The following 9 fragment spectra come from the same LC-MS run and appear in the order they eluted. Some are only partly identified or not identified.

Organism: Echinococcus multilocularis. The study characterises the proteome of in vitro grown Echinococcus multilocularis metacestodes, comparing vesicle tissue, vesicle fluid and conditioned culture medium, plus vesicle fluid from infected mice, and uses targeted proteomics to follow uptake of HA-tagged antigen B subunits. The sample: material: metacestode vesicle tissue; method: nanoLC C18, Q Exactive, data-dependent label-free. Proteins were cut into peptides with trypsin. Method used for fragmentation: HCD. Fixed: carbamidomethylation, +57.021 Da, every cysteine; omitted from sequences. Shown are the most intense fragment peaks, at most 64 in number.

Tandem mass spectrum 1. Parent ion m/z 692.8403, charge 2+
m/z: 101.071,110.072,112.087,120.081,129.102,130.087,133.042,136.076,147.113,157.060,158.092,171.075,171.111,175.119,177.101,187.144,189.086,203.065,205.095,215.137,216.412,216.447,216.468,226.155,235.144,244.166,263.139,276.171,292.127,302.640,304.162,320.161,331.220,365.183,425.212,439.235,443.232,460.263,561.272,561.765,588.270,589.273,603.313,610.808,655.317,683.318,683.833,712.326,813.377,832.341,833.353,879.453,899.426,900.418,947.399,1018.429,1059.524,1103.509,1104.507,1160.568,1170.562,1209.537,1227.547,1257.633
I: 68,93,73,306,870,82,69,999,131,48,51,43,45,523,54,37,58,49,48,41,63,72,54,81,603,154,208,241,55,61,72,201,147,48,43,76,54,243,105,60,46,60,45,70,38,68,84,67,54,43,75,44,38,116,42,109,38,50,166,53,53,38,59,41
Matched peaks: [(175.119, "y1 +R"), (331.220, "y2 +R"), (460.263, "y3 +E"), (365.183, "y6(2+) +GPD"), (561.272, "y10(2+)"), (610.808, "y11(2+) +V"), (263.139, "b2 +YV"), (320.161, "b3 +G"), (655.317, "b6 +FST"), (712.326, "b7 +G"), (1209.537, "b11"), (158.092, "y1-NH3"), (443.232, "y3-NH3"), (813.377, "y7-NH3"), (899.426, "y8-H2O"), (900.418, "y8-NH3"), (1103.509, "y10-H2O"), (1104.507, "y10-NH3"), (235.144, "a2"), (683.833, "p-NH3(2+)"), (171.075, "internal-ST-H2O"), (177.101, "internal-GF-CO"), (189.086, "internal-ST"), (205.095, "internal-GF"), (292.127, "internal-GFS"), (112.087, "imm R-NH3"), (120.081, "imm F"), (136.076, "imm Y")]
Best match: YVGFSTGPDERR with an M+1 precursor
Probability correct: 99%

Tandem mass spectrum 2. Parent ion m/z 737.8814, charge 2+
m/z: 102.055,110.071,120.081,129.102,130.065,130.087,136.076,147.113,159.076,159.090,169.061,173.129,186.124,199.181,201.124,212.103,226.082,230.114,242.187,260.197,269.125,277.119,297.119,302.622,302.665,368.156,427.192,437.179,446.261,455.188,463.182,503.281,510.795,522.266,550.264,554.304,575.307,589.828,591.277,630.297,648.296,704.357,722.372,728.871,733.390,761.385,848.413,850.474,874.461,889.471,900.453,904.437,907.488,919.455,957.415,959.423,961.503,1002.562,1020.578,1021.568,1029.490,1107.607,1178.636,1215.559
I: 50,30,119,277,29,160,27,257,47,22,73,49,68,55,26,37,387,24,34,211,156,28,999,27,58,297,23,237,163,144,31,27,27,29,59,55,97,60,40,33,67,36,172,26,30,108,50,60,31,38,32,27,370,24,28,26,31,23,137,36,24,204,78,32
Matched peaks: [(147.113, "y1 +K"), (260.197, "y2 +L"), (446.261, "y4 +GE"), (575.307, "y5 +E"), (722.372, "y6 +F"), (850.474, "y7 +K"), (907.488, "y8 +G"), (1020.578, "y9 +L"), (510.795, "y9(2+)"), (1107.607, "y10 +S"), (554.304, "y10(2+)"), (1178.636, "y11 +A"), (589.828, "y11(2+)"), (169.061, "b2 +AN(-nh3)"), (226.082, "b3 +G"), (297.119, "b4 +A"), (368.156, "b5 +A"), (455.188, "b6 +S"), (900.453, "b10"), (1029.490, "b11 +E"), (1215.559, "b13 +GE"), (129.102, "y1-H2O"), (130.087, "y1-NH3"), (242.187, "y2-H2O"), (704.357, "y6-H2O"), (889.471, "y8-H2O"), (1002.562, "y9-H2O"), (437.179, "b6-H2O"), (550.264, "b7-H2O"), (269.125, "a4"), (427.192, "a6"), (728.871, "p-H2O(2+)"), (159.076, "internal-AS"), (173.129, "internal-SL-CO"), (186.124, "internal-GK"), (201.124, "internal-SL"), (212.103, "internal-AAS-H2O"), (230.114, "internal-AAS"), (277.119, "internal-FE"), (463.182, "internal-FEGE"), (102.055, "imm E"), (120.081, "imm F")]
Best match: AN(-nh3)GAASLGKFEGELK
Probability correct: 75%

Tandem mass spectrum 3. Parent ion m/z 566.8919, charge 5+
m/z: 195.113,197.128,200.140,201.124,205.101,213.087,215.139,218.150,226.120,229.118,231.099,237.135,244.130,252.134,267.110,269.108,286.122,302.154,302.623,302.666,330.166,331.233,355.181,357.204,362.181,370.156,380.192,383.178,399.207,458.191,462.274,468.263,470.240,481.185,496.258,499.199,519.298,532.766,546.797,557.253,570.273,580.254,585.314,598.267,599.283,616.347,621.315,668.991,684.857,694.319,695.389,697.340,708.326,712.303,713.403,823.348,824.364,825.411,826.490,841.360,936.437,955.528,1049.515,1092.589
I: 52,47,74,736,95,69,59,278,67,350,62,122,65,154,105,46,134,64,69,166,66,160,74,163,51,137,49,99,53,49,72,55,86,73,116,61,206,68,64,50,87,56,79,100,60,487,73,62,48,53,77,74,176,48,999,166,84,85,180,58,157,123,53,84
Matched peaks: [(218.150, "y2 +AK"), (331.233, "y3 +L"), (462.274, "y4 +M"), (519.298, "y5 +G"), (616.347, "y6 +P"), (713.403, "y7 +P"), (357.204, "y7(2+)"), (826.490, "y8 +L"), (955.528, "y9 +E"), (1092.589, "y10 +H"), (546.797, "y10(2+)"), (229.118, "b2 +VE"), (330.166, "b3 +T"), (598.267, "b5 +MH"), (697.340, "b6 +V"), (200.140, "y2-H2O"), (580.254, "b5-H2O"), (201.124, "a2"), (570.273, "a5"), (195.113, "internal-PP"), (213.087, "internal-ET-H2O"), (231.099, "internal-ET"), (237.135, "internal-HV"), (244.130, "internal-DK"), (252.134, "internal-PPG"), (267.110, "internal-HE"), (269.108, "internal-MH"), (286.122, "internal-PGM"), (302.154, "internal-GML"), (362.181, "internal-HEL-H2O"), (370.156, "internal-TMH"), (380.192, "internal-HEL"), (383.178, "internal-PPGM"), (399.207, "internal-PGML"), (458.191, "internal-DIDN"), (470.240, "internal-PGMLA"), (496.258, "internal-PPGML"), (499.199, "internal-ETMH")]
Best match: VETMHVQDKIDIDNVHELPPGMLAK with an M+1 precursor
Probability correct: 90%
Not ruled out: VETMHVQDKIDIDN(deam)VHELPPGMLAK - 10%
The 1 Da shift has two readings: isotope or deamidation.

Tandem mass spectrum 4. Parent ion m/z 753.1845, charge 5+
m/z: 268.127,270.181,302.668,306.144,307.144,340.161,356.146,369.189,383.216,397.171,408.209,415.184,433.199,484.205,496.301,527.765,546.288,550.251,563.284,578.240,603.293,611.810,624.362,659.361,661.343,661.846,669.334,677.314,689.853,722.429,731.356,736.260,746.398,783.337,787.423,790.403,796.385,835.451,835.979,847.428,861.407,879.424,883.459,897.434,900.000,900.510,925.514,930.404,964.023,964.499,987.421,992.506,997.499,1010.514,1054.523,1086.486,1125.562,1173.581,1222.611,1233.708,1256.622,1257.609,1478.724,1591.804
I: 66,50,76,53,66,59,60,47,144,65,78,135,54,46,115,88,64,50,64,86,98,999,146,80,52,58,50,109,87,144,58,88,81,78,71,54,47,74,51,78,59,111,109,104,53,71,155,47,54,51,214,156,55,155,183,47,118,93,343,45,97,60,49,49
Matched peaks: [(383.216, "y3 +HAR"), (496.301, "y4 +L"), (624.362, "y5 +Q"), (883.459, "y7 +CV"), (997.499, "y8 +N"), (1054.523, "y9 +G"), (527.765, "y9(2+)"), (1125.562, "y10 +A"), (563.284, "y10(2+)"), (1222.611, "y11 +P"), (611.810, "y11(2+)"), (408.209, "y11(3+)"), (661.343, "y12(2+) +V"), (689.853, "y13(2+) +G"), (746.398, "y14(2+) +L"), (992.506, "y18(2+)"), (796.385, "b7"), (897.434, "b8 +T"), (1010.514, "b9 +L"), (1173.581, "b10 +Y"), (1478.724, "b13 +TFG"), (1591.804, "b14 +L"), (603.293, "y11-NH3(2+)"), (787.423, "y15-NH3(2+)"), (879.424, "b8-H2O"), (1256.622, "b11-H2O"), (270.181, "internal-VLG"), (306.144, "internal-TFG"), (340.161, "internal-PAGN"), (415.184, "internal-PSTE"), (677.314, "internal-PSTEYV"), (661.846, "y12(2+) iso1")]
Best match: EVITHDTTLYTFGLPSTEYVLGVPAGNCVQLHAR with an M+3 precursor
Probability correct: 99%

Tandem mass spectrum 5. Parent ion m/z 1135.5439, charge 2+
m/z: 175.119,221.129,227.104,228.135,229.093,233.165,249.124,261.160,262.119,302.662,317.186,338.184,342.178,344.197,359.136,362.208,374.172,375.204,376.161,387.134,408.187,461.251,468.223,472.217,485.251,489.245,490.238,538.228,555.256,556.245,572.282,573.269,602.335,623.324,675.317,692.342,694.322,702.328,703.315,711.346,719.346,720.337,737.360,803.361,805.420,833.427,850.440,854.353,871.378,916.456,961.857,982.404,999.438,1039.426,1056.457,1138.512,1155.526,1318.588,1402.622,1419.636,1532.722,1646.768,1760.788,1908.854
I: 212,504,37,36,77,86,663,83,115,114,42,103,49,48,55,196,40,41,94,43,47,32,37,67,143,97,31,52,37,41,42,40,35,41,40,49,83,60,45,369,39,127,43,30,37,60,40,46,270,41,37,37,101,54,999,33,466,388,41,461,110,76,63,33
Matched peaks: [(175.119, "y1 +R"), (338.184, "y2 +Y"), (485.251, "y3 +F"), (711.346, "y5 +PE"), (871.378, "y6 +C"), (999.438, "y7 +Q"), (1056.457, "y8 +G"), (1155.526, "y9 +V"), (1318.588, "y10 +Y"), (1419.636, "y11 +T"), (1532.722, "y12 +L"), (1646.768, "y13 +N"), (249.124, "b2 +TF"), (362.208, "b3 +I"), (623.324, "b5 +FN"), (737.360, "b6 +N"), (850.440, "b7 +L"), (468.223, "y3-NH3"), (694.322, "y5-NH3"), (854.353, "y6-NH3"), (982.404, "y7-NH3"), (1039.426, "y8-NH3"), (1402.622, "y11-NH3"), (344.197, "b3-H2O"), (719.346, "b6-H2O"), (720.337, "b6-NH3"), (833.427, "b7-NH3"), (221.129, "a2"), (227.104, "internal-PE"), (228.135, "internal-NL"), (229.093, "internal-NN"), (233.165, "internal-FI-CO"), (261.160, "internal-FI"), (262.119, "internal-FN"), (342.178, "internal-NNL"), (374.172, "internal-PEF"), (375.204, "internal-IFN"), (376.161, "internal-FNN"), (387.134, "internal-CPE"), (489.245, "internal-IFNN")]
Best match: TFIFNNLTYVGQCPEFYR with an M+1 precursor
Probability correct: 99%

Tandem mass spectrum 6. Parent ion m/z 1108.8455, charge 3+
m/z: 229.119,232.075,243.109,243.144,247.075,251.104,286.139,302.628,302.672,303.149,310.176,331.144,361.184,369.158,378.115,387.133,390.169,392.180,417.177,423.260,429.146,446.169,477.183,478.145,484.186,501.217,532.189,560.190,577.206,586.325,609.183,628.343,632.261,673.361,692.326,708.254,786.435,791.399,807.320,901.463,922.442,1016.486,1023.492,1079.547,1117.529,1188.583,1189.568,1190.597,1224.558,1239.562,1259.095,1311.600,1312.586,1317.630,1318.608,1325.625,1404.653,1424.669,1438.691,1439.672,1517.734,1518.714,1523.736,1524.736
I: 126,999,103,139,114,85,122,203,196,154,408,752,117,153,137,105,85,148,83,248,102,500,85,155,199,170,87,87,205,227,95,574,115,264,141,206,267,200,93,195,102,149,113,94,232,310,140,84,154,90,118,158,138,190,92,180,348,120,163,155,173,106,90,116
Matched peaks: [(310.176, "y2 +YK"), (423.260, "y3 +L"), (586.325, "y4 +Y"), (673.361, "y5 +S"), (786.435, "y6 +L"), (901.463, "y7 +D"), (1016.486, "y8 +D"), (1117.529, "y9 +T"), (1188.583, "y10 +A"), (1317.630, "y11 +E"), (1404.653, "y12 +S"), (1517.734, "y13 +L"), (1259.095, "y22(2+)"), (1439.672, "y25(2+) +MMV"), (232.075, "b2 +CA"), (331.144, "b3 +V"), (446.169, "b4 +D"), (577.206, "b5 +M"), (708.254, "b6 +M"), (807.320, "b7 +V"), (303.149, "a3"), (229.119, "internal-DL"), (243.109, "internal-NQ"), (243.144, "internal-NK"), (247.075, "internal-DM"), (251.104, "internal-SY"), (286.139, "internal-AVD"), (378.115, "internal-DMM"), (417.177, "internal-AVDM"), (477.183, "internal-VDMM")]
Best match: CAVDMMVADSLNKENQLSEATDDLSYLYK with an M+1 precursor
Probability correct: 99%

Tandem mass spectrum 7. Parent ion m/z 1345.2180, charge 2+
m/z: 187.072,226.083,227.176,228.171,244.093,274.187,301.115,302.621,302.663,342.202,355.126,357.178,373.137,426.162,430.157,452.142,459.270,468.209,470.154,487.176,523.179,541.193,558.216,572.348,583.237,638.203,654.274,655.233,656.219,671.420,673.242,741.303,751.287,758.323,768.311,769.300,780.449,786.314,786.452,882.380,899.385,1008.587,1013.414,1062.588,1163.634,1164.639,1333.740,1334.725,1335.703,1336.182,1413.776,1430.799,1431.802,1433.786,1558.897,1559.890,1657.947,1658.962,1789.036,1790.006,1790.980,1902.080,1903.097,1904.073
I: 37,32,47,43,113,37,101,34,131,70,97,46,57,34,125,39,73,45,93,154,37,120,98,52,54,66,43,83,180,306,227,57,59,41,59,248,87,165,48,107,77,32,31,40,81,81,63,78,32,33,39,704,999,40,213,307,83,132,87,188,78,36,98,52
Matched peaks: [(274.187, "y2 +VR"), (459.270, "y4 +AN"), (572.348, "y5 +I"), (671.420, "y6 +V"), (786.452, "y7 +D"), (1062.588, "y9 +YL"), (1163.634, "y10 +T"), (1333.740, "y12 +GI"), (1430.799, "y13 +P"), (1558.897, "y14 +K"), (1657.947, "y15 +V"), (1789.036, "y16 +M"), (1902.080, "y17 +I"), (187.072, "b2 +DA"), (301.115, "b3 +N"), (430.157, "b4 +E"), (487.176, "b5 +G"), (558.216, "b6 +A"), (673.242, "b7 +D"), (786.314, "b8 +I"), (1413.776, "y13-NH3"), (470.154, "b5-NH3"), (541.193, "b6-NH3"), (655.233, "b7-H2O"), (656.219, "b7-NH3"), (768.311, "b8-H2O"), (769.300, "b8-NH3"), (882.380, "b9-NH3"), (1013.414, "b10-NH3"), (1335.703, "p-NH3(2+)"), (226.083, "internal-NE-H2O"), (227.176, "internal-II"), (228.171, "internal-VK"), (244.093, "internal-NE"), (342.202, "internal-DII"), (357.178, "internal-GADI"), (373.137, "internal-EGAD"), (1164.639, "y10 iso1"), (1431.802, "y13 iso1"), (1559.890, "y14 iso1"), (1658.962, "y15 iso1"), (1903.097, "y17 iso1")]
Best match: DANEGADIIMVKPGITYLDVIANVR with an M+2 precursor
Probability correct: 99%

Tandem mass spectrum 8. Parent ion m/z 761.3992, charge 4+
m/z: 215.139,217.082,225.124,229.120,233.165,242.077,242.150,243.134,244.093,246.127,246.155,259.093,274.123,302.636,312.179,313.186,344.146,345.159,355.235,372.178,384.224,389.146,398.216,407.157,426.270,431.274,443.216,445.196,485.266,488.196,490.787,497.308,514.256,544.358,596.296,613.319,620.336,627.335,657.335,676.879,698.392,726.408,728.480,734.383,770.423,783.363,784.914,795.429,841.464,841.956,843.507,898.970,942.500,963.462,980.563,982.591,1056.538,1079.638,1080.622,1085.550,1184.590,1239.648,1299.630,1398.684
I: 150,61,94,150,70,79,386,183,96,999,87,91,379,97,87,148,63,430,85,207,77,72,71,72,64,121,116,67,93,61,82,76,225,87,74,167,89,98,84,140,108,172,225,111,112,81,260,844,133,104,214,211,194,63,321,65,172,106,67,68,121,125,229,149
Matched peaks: [(431.274, "y3 +QKR"), (544.358, "y4 +L"), (728.480, "y6 +AL"), (843.507, "y7 +D"), (980.563, "y8 +H"), (490.787, "y8(2+)"), (1079.638, "y9 +V"), (620.336, "y10(2+) +C"), (676.879, "y11(2+) +L"), (784.914, "y13(2+) +TD"), (841.464, "y14(2+) +L"), (898.970, "y15(2+) +D"), (1056.538, "y18(2+) +SDL"), (242.150, "b2 +LQ"), (355.235, "b3 +L"), (613.319, "b5 +EE"), (726.408, "b6 +I"), (225.124, "b2-NH3"), (596.296, "b5-NH3"), (344.146, "internal-DLD"), (372.178, "internal-LEE"), (407.157, "internal-FGSD"), (426.270, "internal-ALLQ"), (445.196, "internal-DLTD")]
Best match: LQLEEIFGSDLDLTDLCVHDALLQKR with an M+1 precursor
Probability correct: 99%

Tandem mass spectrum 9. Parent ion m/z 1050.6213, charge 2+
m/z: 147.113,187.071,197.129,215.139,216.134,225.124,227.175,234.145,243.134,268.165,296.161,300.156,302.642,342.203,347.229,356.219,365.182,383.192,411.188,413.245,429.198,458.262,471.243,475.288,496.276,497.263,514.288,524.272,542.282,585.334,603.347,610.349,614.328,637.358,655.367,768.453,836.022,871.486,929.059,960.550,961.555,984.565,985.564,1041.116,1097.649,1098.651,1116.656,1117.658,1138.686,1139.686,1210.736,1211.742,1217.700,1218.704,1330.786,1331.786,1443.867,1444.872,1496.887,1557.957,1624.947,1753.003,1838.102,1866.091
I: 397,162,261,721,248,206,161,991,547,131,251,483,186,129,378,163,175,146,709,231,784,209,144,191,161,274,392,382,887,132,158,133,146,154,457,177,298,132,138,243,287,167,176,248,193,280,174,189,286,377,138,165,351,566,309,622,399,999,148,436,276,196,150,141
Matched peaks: [(147.113, "y1 +K"), (234.145, "y2 +S"), (347.229, "y3 +I"), (475.288, "y4 +Q"), (603.347, "y5 +Q"), (960.550, "y8 +PFL"), (1116.656, "y9 +R"), (1217.700, "y10 +T"), (1330.786, "y11 +L"), (1443.867, "y12 +L"), (243.134, "b2 +EL"), (429.198, "b4 +AD"), (542.282, "b5 +L"), (655.367, "b6 +I"), (768.453, "b7 +L"), (1138.686, "b10 +LTR"), (216.134, "y2-H2O"), (458.262, "y4-NH3"), (585.334, "y5-H2O"), (1098.651, "y9-H2O"), (1838.102, "y16-H2O"), (225.124, "b2-H2O"), (296.161, "b3-H2O"), (411.188, "b4-H2O"), (524.272, "b5-H2O"), (637.358, "b6-H2O"), (1218.704, "b11-NH3"), (215.139, "a2"), (514.288, "a5"), (187.071, "internal-AD"), (227.175, "internal-LI"), (300.156, "internal-LAD"), (342.203, "internal-DLI"), (614.328, "internal-PFLQQ"), (961.555, "y8 iso1"), (1117.658, "y9 iso1"), (1139.686, "b10 iso1"), (1331.786, "y11 iso1"), (1444.872, "y12 iso1")]
Best match: ELADLILLTRPFLQQISK with an M+2 precursor
Probability correct: 99%